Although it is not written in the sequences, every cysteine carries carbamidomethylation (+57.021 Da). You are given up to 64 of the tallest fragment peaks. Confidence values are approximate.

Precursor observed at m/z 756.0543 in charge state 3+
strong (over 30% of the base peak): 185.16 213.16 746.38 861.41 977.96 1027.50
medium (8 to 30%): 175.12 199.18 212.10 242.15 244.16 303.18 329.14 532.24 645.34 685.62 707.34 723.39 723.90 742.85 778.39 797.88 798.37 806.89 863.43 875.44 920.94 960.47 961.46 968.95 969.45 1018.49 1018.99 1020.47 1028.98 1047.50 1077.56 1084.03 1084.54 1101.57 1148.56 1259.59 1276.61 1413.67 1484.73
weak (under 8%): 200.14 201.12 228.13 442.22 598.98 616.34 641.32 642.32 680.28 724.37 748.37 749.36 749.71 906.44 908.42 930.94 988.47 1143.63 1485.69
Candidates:
- VLVNDIQAHQTSVDTLNDAGR (0.99)
Elemental formula: C94H156N30O35
Monoisotopic mass: 2265.1349 Da
Precursor mass error: +2.7 ppm
Bonds covered: 18 of 20
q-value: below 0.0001
Taxon: Nasonia vitripennis
Observed mass: 2265.141 Da
Order not shown by the fragments: N17-D18, A19-G20
Annotated peaks: y1 175.12 | y3 303.18 | y5 532.24 | y6 645.34 | y7 746.38 | y8 861.41 | y9 960.47 | y10 1047.50 | y11 1148.56 | y12 1276.61 | y13 1413.67 | y13^2+ 707.34 | y14^2+ 742.85 | y15^2+ 806.89 | y16^2+ 863.43 | y17^2+ 920.94 | y18^2+ 977.96 | y19^2+ 1027.50 | y20^2+ 1084.03 | b2 213.16 | y12-NH3 1259.59 | y15-H2O^2+ 797.88 | y15-NH3^2+ 798.37 | y18-H2O^2+ 968.95 | y18-NH3^2+ 969.45 | y19-H2O^2+ 1018.49 | y19-NH3^2+ 1018.99 | b10-NH3 1101.57 | a2 185.16 | LN-CO internal 200.14 | LN internal 228.13 | IQ internal 242.15 | VND internal 329.14

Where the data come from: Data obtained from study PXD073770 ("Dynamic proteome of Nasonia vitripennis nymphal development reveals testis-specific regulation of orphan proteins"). Derived from Nasonia vitripennis. The peptides come from proteins digested with trypsin. Which instrument? Q Exactive HF.